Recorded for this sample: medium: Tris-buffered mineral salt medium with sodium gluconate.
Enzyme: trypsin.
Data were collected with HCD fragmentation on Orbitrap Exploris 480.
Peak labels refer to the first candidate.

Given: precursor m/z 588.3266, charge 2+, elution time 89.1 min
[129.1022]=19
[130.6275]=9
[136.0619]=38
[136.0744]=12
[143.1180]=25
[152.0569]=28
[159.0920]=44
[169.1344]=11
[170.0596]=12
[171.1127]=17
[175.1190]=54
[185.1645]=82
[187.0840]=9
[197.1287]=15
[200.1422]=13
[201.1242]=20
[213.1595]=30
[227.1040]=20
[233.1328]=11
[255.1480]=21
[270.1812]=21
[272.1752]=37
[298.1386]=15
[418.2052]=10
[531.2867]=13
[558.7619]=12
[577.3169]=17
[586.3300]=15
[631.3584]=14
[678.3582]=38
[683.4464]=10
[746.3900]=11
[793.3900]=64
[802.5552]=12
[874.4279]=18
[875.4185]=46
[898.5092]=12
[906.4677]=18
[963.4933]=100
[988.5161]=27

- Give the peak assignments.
  143.12 = int LG-CO; 171.11 = int LG; 175.12 = y1; 185.16 = a2; 213.16 = b2; 270.18 = b3; 577.32 = y5; 678.36 = y6; 793.39 = y7; 906.47 = y8; 963.49 = y9

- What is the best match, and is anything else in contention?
  * VLGIDTGLMTR	very strong

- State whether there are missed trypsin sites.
  Zero missed sites.

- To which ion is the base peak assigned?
  Ion: y9. m/z: 963.4933. Corresponds to the last 9 residues (GIDTGLMTR), charge 1+.

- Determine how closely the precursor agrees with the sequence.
  We calculate m/z 588.3263, so the error is +0.6 ppm.

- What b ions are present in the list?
  b2 and b3.